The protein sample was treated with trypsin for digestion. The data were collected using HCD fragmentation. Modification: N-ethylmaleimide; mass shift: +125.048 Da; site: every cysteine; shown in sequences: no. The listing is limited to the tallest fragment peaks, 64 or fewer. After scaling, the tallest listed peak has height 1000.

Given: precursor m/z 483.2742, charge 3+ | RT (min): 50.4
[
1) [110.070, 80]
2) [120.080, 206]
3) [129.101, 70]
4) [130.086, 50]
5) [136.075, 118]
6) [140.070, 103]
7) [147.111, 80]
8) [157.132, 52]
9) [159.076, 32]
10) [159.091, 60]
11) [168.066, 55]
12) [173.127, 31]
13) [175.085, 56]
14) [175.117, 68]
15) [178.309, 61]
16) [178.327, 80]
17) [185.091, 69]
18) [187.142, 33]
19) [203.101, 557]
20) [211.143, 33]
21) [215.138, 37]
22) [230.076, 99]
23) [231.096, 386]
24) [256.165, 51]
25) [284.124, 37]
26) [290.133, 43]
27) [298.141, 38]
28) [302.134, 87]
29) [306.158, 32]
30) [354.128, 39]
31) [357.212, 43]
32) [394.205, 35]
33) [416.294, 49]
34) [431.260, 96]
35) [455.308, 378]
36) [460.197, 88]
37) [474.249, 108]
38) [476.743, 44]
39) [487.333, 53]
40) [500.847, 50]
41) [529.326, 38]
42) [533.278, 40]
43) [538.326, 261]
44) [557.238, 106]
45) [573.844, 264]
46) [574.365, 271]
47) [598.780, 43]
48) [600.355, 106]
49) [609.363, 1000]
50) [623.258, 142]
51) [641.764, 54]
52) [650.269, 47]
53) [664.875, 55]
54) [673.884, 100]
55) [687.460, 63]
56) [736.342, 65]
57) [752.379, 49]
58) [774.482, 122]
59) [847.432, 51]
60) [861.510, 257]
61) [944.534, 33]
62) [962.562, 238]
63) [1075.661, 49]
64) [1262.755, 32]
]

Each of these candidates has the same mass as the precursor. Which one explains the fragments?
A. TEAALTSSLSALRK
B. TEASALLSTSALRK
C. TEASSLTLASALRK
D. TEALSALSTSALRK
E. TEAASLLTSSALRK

Choice A (TEAALTSSLSALRK).

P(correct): 0.99
Fragment ions:
| m/z | ion |
|---|---|
| 147.111 | y1 |
| 416.294 | y3 |
| 487.333 | y4 |
| 574.365 | y5 |
| 774.482 | y7 |
| 861.510 | y8 |
| 431.260 | y8^2 |
| 962.562 | y9 |
| 538.326 | y10^2 |
| 573.844 | y11^2 |
| 609.363 | y12^2 |
| 673.884 | y13^2 |
| 231.096 | b2 |
| 302.134 | b3 |
| 129.101 | y1-H2O |
| 130.086 | y1-NH3 |
| 529.326 | y10-H2O^2 |
| 600.355 | y12-H2O^2 |
| 664.875 | y13-H2O^2 |
| 284.124 | b3-H2O |
| 203.101 | a2 |
| 159.076 | SA internal |
| 187.142 | LT-CO internal |
| 215.138 | LT internal |
| 256.165 | AAL internal |
| 357.212 | AALT internal |